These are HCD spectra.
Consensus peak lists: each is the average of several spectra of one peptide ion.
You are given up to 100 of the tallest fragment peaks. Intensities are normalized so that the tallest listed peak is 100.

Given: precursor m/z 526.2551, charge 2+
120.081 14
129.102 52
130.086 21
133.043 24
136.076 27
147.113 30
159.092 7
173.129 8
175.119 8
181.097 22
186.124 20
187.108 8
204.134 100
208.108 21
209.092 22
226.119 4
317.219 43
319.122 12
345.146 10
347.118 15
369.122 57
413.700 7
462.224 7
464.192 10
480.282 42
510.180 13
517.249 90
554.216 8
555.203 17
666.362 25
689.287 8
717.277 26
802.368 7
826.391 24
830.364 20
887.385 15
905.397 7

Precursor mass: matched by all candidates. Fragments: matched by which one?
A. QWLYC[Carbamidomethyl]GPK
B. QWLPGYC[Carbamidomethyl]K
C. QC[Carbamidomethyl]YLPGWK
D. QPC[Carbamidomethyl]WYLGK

D.

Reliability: 99%
Labelled peaks:
y1	147.113
y2	204.134
y3	317.219
y4	480.282
y5	666.362
y6	826.391
y6^2	413.700
y7^2	462.224
b2	226.119
b7	905.397
y1-H2O	129.102
y1-NH3	130.086
y2-H2O	186.124
y2-NH3	187.108
b2-H2O	208.108
b2-NH3	209.092
b3-NH3	369.122
b4-H2O	554.216
b4-NH3	555.203
b5-H2O	717.277
b6-H2O	830.364
b7-H2O	887.385
precursor-H2O^2	517.249
internal-C[Carbamidomethyl]W-CO	319.122
internal-C[Carbamidomethyl]W	347.118
internal-C[Carbamidomethyl]WY	510.180
C(cam) immonium	133.043
Y immonium	136.076
W immonium	159.092